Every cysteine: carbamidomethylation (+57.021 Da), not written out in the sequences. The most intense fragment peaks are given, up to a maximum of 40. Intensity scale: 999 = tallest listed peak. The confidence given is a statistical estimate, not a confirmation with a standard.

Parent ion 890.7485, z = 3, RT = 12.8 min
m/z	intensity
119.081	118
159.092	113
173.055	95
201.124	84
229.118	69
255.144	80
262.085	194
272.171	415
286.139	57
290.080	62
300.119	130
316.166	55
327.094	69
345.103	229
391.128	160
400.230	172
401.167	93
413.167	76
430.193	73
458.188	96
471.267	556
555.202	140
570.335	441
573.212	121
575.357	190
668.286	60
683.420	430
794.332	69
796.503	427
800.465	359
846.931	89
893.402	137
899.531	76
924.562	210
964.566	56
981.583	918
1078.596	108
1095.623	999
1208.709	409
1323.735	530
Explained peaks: y5 575.357; y7 +PQ 800.465; y8 +V 899.531; y15^2+ 846.931; b2 +TC 262.085; b3 +E 391.128; imm(W) 159.092
Shortlist:
1. TCEVAAWCPVEDDTHVPQPAFLK, probability 90%
PTMs: only the fixed ones | Elemental formula: C118H176N30O37S2 | Cleavages seen: 6 of 22
Further peaks fit a co-eluting peptide: GDGDLDLNGQLLVAQPR, 2+, precursor 890.96. Ions: b2 173.055; y2 272.171; b4 345.103; y3 400.230; b5 458.188; y4 471.267; y5 570.335; b6 573.212; y6 683.420; y7 796.503; y8 924.562; y9 981.583; y10 1095.623; y11 1208.709; y12 1323.735

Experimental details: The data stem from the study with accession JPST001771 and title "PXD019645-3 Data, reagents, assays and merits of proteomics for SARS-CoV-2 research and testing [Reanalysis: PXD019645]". Proteolytic enzyme: trypsin. The mass spectrometer used for acquisition was Orbitrap Fusion Lumos.